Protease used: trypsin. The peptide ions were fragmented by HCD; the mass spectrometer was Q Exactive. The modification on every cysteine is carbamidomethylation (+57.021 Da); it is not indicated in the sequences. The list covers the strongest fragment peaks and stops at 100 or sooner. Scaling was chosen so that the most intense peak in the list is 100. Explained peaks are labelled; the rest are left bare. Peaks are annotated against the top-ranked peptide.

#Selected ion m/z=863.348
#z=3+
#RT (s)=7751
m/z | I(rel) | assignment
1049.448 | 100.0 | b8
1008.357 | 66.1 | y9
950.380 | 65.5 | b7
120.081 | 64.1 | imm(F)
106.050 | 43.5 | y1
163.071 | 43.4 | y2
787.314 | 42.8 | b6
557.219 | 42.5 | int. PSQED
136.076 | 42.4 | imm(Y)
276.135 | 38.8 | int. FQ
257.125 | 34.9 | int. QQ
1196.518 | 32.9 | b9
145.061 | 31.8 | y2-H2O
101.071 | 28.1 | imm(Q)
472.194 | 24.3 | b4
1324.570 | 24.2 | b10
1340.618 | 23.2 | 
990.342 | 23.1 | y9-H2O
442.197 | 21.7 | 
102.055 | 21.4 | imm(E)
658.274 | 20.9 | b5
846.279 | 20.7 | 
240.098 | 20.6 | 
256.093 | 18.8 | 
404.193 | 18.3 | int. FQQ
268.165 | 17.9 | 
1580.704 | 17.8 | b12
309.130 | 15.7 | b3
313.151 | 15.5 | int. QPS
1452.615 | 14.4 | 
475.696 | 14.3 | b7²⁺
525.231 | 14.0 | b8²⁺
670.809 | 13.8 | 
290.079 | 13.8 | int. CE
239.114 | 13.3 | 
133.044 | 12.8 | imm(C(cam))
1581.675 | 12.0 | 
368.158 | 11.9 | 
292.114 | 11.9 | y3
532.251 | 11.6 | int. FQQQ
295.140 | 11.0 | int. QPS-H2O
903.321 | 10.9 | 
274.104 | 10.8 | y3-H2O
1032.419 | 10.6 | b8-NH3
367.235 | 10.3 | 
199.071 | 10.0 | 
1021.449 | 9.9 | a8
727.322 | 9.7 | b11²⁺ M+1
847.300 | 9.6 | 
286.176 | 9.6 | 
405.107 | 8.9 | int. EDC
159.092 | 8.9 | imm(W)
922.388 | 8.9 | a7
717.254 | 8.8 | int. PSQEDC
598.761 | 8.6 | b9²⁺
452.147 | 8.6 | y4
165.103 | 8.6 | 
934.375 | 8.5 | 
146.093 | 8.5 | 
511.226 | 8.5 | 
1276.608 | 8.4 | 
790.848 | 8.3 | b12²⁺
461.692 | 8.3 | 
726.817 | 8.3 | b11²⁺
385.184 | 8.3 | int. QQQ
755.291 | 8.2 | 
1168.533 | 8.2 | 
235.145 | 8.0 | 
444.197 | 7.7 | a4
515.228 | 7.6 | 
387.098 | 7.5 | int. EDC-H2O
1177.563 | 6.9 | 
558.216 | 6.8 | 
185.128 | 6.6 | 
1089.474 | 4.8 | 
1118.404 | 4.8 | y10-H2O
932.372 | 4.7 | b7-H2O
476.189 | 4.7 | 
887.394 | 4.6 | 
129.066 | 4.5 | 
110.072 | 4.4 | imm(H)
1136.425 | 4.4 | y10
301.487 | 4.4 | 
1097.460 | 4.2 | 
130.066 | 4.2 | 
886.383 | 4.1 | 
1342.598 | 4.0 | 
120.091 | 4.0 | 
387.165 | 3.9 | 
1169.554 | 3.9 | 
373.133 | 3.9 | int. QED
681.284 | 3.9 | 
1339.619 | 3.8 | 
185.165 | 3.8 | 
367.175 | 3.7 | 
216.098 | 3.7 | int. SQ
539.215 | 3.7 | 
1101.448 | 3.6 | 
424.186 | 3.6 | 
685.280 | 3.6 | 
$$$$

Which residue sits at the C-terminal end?
Serine, written S.

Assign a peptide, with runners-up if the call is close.
GNHYWEYVFQQQPSQEDCEGS [near certain, 99%]

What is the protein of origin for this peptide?
Vitronectin (VTN, Q3ZBS7, Bos taurus), residues 272 to 292.

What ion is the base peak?
Peak m/z 1049.448 -> b8: the first 8 residues (GNHYWEYV), charge 1+.

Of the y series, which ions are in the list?
y1, y2, y3, y4, y9 and y10.